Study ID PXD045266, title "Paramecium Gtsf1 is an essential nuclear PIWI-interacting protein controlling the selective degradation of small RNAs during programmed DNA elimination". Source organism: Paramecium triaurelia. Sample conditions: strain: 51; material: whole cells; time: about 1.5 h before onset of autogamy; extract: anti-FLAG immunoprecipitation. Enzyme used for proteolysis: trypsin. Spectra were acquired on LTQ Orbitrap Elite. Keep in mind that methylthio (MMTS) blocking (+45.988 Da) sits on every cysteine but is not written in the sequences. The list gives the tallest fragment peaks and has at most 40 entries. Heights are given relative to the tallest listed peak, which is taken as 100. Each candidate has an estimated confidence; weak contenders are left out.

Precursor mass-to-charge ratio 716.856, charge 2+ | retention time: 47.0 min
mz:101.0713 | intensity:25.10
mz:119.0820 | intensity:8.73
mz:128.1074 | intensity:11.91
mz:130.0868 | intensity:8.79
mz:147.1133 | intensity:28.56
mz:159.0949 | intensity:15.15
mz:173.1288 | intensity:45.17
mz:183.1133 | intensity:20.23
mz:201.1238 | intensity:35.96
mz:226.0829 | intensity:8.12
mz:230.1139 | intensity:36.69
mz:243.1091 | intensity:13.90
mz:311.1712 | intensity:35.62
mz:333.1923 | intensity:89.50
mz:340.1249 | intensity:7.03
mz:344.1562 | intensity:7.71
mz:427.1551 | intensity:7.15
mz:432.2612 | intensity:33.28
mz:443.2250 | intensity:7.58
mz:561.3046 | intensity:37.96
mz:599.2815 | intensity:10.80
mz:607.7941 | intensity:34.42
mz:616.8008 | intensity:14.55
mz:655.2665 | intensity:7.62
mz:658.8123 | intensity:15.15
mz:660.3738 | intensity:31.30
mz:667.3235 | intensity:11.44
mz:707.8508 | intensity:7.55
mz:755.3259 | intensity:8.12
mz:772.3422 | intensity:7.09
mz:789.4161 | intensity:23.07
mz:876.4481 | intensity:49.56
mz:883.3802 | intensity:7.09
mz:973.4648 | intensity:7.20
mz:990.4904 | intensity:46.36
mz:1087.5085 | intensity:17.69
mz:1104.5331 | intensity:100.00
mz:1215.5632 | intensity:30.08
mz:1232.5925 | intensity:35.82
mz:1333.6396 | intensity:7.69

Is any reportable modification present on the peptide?
No, nothing to report.

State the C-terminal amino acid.
Lysine, K.

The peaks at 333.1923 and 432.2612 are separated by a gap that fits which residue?
The observed gap, 99.0689, agrees with the residue mass of valine (V), 99.0684.

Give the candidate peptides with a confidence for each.
VTQNNSEVEVWK
Estimated confidence: near certain, 99%
Not ruled out: none

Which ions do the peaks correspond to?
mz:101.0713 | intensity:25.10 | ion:imm(Q)
mz:119.0820 | intensity:8.73 | ion:?
mz:128.1074 | intensity:11.91 | ion:?
mz:130.0868 | intensity:8.79 | ion:y1-NH3+
mz:147.1133 | intensity:28.56 | ion:y1+
mz:159.0949 | intensity:15.15 | ion:?
mz:173.1288 | intensity:45.17 | ion:a2+
mz:183.1133 | intensity:20.23 | ion:b2-H2O+
mz:201.1238 | intensity:35.96 | ion:b2+
mz:226.0829 | intensity:8.12 | ion:?
mz:230.1139 | intensity:36.69 | ion:TQ internal
mz:243.1091 | intensity:13.90 | ion:QN internal
mz:311.1712 | intensity:35.62 | ion:b3-H2O+
mz:333.1923 | intensity:89.50 | ion:y2+
mz:340.1249 | intensity:7.03 | ion:?
mz:344.1562 | intensity:7.71 | ion:TQN internal
mz:427.1551 | intensity:7.15 | ion:?
mz:432.2612 | intensity:33.28 | ion:y3+
mz:443.2250 | intensity:7.58 | ion:b4+
mz:561.3046 | intensity:37.96 | ion:y4+
mz:599.2815 | intensity:10.80 | ion:?
mz:607.7941 | intensity:34.42 | ion:y10-H2O++
mz:616.8008 | intensity:14.55 | ion:y10++
mz:655.2665 | intensity:7.62 | ion:?
mz:658.8123 | intensity:15.15 | ion:y11-NH3++
mz:660.3738 | intensity:31.30 | ion:y5+
mz:667.3235 | intensity:11.44 | ion:y11++
mz:707.8508 | intensity:7.55 | ion:parent-H2O++
mz:755.3259 | intensity:8.12 | ion:b7-H2O+
mz:772.3422 | intensity:7.09 | ion:?
mz:789.4161 | intensity:23.07 | ion:y6+
mz:876.4481 | intensity:49.56 | ion:y7+
mz:883.3802 | intensity:7.09 | ion:?
mz:973.4648 | intensity:7.20 | ion:y8-NH3+
mz:990.4904 | intensity:46.36 | ion:y8+
mz:1087.5085 | intensity:17.69 | ion:y9-NH3+
mz:1104.5331 | intensity:100.00 | ion:y9+
mz:1215.5632 | intensity:30.08 | ion:y10-NH3+
mz:1232.5925 | intensity:35.82 | ion:y10+
mz:1333.6396 | intensity:7.69 | ion:y11+